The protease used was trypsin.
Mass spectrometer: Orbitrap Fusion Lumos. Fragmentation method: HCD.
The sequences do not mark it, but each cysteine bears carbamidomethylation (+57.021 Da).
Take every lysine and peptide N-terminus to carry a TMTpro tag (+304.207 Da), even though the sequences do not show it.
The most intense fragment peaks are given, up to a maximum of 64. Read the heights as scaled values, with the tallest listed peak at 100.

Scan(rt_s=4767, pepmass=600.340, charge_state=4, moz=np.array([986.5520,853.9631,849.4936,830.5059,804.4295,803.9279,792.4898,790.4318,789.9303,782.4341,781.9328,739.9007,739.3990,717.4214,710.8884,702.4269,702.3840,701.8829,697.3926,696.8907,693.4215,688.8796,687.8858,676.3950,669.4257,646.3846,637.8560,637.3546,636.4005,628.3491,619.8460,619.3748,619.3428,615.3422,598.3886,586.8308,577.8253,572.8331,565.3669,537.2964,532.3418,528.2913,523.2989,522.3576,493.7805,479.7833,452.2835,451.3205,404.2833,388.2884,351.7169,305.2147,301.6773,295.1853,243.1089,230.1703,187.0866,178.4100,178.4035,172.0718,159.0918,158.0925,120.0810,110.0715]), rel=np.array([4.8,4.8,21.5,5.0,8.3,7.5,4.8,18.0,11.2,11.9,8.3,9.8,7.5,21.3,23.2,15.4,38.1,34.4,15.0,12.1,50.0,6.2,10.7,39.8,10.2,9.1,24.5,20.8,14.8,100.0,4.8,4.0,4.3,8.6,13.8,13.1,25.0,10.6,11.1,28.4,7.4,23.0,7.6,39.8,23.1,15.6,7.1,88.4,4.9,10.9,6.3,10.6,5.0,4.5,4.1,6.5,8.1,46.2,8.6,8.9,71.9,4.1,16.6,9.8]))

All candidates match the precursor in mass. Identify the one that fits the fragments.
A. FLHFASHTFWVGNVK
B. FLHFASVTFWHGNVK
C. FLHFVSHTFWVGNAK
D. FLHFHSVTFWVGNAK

Answer: D
The counts of b and y ions that match are 7 for A, 7 for B, 14 for C and 17 for D.

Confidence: firm, 99%
Peaks accounted for:
b8-H2O²⁺	628.3491
y1	451.3205
imm. W	159.0918
y4	693.4215
y4-NH3	676.3950
y2	522.3576
b9-H2O²⁺ iso1	702.3840
b9-H2O²⁺	701.8829
b6²⁺	537.2964
b7-H2O²⁺	577.8253
b8²⁺ iso1	637.8560
b9²⁺	710.8884
b5²⁺	493.7805
b6-H2O²⁺	528.2913
b4	849.4936
b8²⁺	637.3546
imm. F	120.0810
b3	702.4269
y3	636.4005
b7²⁺	586.8308
b2	565.3669
cleaved tag	305.2147
imm. H	110.0715
int. GN	172.0718
b10²⁺ iso1	804.4295
b10²⁺	803.9279
b1	452.2835
b3²⁺	351.7169
b5	986.5520
y5	792.4898
int. GNA	243.1089
y3-NH3	619.3748